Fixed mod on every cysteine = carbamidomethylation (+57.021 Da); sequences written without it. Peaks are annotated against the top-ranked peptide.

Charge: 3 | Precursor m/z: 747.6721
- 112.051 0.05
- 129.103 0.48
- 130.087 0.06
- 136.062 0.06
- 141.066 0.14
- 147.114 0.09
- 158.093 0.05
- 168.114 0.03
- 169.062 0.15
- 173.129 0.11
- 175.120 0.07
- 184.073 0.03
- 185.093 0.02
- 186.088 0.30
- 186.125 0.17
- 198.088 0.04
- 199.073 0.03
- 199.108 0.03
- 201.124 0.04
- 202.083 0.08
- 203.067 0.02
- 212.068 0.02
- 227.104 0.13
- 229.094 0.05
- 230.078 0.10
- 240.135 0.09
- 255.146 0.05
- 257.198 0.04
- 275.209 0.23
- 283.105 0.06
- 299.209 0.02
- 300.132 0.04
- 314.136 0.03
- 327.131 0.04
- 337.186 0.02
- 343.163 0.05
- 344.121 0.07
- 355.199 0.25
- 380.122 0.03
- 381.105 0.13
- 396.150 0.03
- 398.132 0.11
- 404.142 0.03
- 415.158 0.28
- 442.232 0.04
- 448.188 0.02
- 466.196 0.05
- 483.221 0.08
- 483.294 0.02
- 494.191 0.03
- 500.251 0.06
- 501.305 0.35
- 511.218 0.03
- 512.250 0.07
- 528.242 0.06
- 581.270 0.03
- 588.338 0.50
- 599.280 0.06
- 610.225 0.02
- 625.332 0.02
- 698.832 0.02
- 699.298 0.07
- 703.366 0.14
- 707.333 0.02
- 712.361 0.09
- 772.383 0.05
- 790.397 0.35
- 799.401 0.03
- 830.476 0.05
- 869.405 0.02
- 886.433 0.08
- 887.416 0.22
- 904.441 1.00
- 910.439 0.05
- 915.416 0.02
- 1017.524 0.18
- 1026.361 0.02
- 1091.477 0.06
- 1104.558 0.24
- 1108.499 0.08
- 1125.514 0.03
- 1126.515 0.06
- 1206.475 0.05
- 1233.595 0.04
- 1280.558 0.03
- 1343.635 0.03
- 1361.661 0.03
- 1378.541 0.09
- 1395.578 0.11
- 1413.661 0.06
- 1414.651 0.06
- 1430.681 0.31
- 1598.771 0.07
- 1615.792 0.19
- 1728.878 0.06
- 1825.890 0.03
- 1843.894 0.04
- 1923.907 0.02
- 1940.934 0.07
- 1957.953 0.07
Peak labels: y(8) = 904.44, y(5) = 588.34, y(1)-18 = 129.10, y(7) = 790.40, y(4) = 501.31, y(13)-98 = 1430.68, b(2) = 186.09, b(4) = 415.16, internal PEK = 355.20, y(10) = 1104.56, y(2) = 275.21, y(8)-17 = 887.42, y(15)-98 = 1615.79, y(9) = 1017.52, internal GK = 186.13, b(2)-17 = 169.06, y(6) = 703.37, internal PE = 227.10, internal SI-28 = 173.13, b(4)-17 = 398.13, internal ND = 230.08, y(1) = 147.11, y(8)-18 = 886.43, internal NS = 202.08, internal NND = 344.12, y(18)-98 = 1957.95, b(3)-17 = 283.11, y(16)-98 = 1728.88, b(11)-98 = 1126.52, a(5) = 500.25, y(1)-17 = 130.09, b(5) = 528.24, b(9)-98 = 910.44, a(2) = 158.09, y(7)-18 = 772.38, b(11)-18 = 1206.48, internal NN = 229.09, internal NDI = 343.16, internal SPEK = 442.23, b(3) = 300.13, y(11) = 1233.60, internal SI = 201.12, y(2)-18 = 257.20, internal PE-28 = 199.11, internal SPE = 314.14, internal NS-18 = 184.07, internal NSDS = 404.14, b(5)-17 = 511.22, y(12) = 1361.66, y(4)-18 = 483.29, internal PEK-18 = 337.19, internal IGK = 299.21, internal SD = 203.07, internal SP = 185.09
Sequence: ANNDIGKS[+79.9663]QESINSDSPEKK (99%)
Chemical formula: C87H146N27O40P
Precursor mass error: -0.6 ppm
Share of listed intensity explained: 76%
Bonds covered: 15 of 19
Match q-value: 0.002
Organism: Exaiptasia diaphana
Stretches of unproven order: A1-N2, G6-S8, P17-E18

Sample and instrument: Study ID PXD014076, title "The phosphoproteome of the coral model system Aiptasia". The biological material was derived from Exaiptasia diaphana. The proteins were cleaved with trypsin. Where isotope peaks gave a fragment's charge, it was converted to its singly charged m/z.